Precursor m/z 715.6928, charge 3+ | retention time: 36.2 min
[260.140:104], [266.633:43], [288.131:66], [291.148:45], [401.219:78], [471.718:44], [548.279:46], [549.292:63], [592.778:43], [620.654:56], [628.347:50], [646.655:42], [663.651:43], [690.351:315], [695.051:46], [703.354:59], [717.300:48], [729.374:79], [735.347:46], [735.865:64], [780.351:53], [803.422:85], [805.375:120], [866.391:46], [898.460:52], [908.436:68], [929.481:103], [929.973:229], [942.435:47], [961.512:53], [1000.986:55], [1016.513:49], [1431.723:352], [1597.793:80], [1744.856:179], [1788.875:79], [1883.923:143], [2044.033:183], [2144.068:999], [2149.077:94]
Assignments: 260.14: a2 | 288.13: b2 | 401.22: b3 | 471.72: y8^2 | 548.28: b4 | 592.78: y10^2 | 690.35: y6 | 703.35: y13-CH4SO^2 | 735.35: y13^2 | 805.38: y7 | 929.48: y16^2 | 942.44: y8 | 961.51: b8 | 1597.79: y14 | 1744.86: y15 | 1883.92: b16 | 2044.03: y17
Peptide call: TWIFKGEVLEHDPM[Oxidation]ALDK
Confidence in the match: high, 99%
Not ruled out: none in contention
Modified residues: oxidation on M14 | Molecular formula: C98H149N23O29S | Precursor error: -2.2 ppm | Cleavages seen: 10 of 17 | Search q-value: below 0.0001 | Source protein: Small ribosomal subunit protein uS3 (rpsC, B8H4E0) | Neutral mass: 2144.057 Da

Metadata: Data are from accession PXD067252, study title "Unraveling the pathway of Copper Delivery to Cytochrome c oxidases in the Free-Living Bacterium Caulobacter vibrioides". Sample from Caulobacter vibrioides NA1000. The sample: strain: NA1000; material: whole cells. Proteins were cut into peptides with trypsin. Run on timsTOF Pro.